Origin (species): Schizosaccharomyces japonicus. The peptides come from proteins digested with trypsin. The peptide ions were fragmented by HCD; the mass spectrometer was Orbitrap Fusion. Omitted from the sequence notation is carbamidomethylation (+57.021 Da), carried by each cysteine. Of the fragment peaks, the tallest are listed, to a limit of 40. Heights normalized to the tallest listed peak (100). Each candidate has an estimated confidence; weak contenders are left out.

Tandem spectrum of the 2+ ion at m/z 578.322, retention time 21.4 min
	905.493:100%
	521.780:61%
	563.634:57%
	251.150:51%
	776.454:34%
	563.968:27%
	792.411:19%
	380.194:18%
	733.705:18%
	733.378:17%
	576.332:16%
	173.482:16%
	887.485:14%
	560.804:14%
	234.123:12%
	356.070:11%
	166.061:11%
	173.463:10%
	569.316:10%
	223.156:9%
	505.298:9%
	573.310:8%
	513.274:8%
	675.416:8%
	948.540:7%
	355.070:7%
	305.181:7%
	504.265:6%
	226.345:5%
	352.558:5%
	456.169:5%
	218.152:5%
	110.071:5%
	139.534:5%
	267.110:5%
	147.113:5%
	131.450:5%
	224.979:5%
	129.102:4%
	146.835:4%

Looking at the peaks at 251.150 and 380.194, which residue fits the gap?
The spacing comes out at 129.044. That corresponds to glutamate (E), residue mass 129.043.

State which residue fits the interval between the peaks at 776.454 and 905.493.
The difference is 129.039, which corresponds to glutamate (E), residue mass 129.043.

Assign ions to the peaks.
147.11 (y1+ +K), 218.15 (y2+ +A), 305.18 (y3+ +S), 505.30 (y5+ +SL), 576.33 (y6+ +A), 776.45 (y8+ +TV), 905.49 (y9+ +E), 521.78 (y10++ +H), 251.15 (b2+ +LH), 380.19 (b3+ +E), 129.10 (y1-H2O+), 887.49 (y9-H2O+), 223.16 (a2+), 569.32 (parent-H2O++), 267.11 (int. HE), 110.07 (immonium H)

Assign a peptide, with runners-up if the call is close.
#1 LHETVASLSAK - 99%

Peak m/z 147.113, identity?
The identity of the m/z 147.113 peak is y1+: the last residue (K), charge 1+.